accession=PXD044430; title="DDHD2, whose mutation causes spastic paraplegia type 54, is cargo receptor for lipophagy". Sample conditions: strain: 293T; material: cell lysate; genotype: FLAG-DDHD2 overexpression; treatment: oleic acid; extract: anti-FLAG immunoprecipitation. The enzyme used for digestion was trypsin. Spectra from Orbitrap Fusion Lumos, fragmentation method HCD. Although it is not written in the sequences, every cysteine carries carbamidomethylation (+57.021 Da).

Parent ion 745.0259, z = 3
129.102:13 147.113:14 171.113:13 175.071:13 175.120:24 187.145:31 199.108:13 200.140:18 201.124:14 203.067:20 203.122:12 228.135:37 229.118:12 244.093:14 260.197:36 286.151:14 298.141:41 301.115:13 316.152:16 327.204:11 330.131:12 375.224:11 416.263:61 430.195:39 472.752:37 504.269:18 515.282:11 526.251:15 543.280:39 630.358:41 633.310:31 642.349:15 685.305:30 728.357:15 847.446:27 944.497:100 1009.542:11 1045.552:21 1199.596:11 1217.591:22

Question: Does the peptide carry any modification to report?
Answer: No modification to report.

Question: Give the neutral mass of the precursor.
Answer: Evaluating 3 × (m/z − 1.00728) gives 2232.056 Da.

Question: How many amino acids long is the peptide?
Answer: The peptide is 20 residues long.

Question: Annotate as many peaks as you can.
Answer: y1 +K 147.113, y2 +L 260.197, y3 +D 375.224, y4 +E 504.269, y5 +E 633.310, y7 +TL 847.446, y8 +P 944.497, y8(2+) 472.752, y9 +T 1045.552, y11 +GD 1217.591, b2 +DS 203.067, b3 +L 316.152, b4 +N 430.195, b5 +I 543.280, b6 +V 642.349, y1-H2O 129.102, y11-H2O 1199.596, b3-H2O 298.141, b5-NH3 526.251, a2 175.071, a5 515.282, int. TP-CO 171.113, int. TP 199.108, int. LN-CO 200.140, int. SL 201.124, int. LN 228.135, int. DL 229.118, int. DQ 244.093, int. DQG 301.115, int. NIV 327.204, int. PTLEED 685.305

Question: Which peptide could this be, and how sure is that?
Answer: DSLNIVMDQGDTPTLEEDLK (confident, 99%)